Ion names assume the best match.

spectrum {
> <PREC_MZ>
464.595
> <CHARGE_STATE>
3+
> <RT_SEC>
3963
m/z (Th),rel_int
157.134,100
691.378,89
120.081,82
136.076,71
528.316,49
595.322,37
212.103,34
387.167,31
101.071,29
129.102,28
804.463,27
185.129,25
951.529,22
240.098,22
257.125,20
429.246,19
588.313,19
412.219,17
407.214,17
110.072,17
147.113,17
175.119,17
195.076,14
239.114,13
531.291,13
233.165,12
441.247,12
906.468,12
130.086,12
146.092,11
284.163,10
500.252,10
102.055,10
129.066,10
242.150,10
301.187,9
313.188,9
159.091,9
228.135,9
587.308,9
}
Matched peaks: {"147.113": "y(1) +K", "691.378": "y(6)", "804.463": "y(7) +L", "951.529": "y(8) +F", "129.066": "b(1) +[Carbamidomethyl]-A", "441.247": "b(4) +AQL", "588.313": "b(5) +F", "129.102": "y(1)-18", "130.086": "y(1)-17", "101.071": "a(1)", "313.188": "AQL internal", "120.081": "Imm-F"}
Peptide call: [Carbamidomethyl]-AAQLFLC[Propionamide]SLGLK
Match confidence: very low

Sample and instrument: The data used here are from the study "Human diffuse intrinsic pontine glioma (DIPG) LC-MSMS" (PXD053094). The sample under study is from Homo sapiens. The sample: material: anti-Flag immunoprecipitate from whole-cell lysate; extract: Flag affinity pull-down, SDS-PAGE gel bands. Digestion: trypsin. MS2 spectra: HCD, acquired on Q Exactive HF.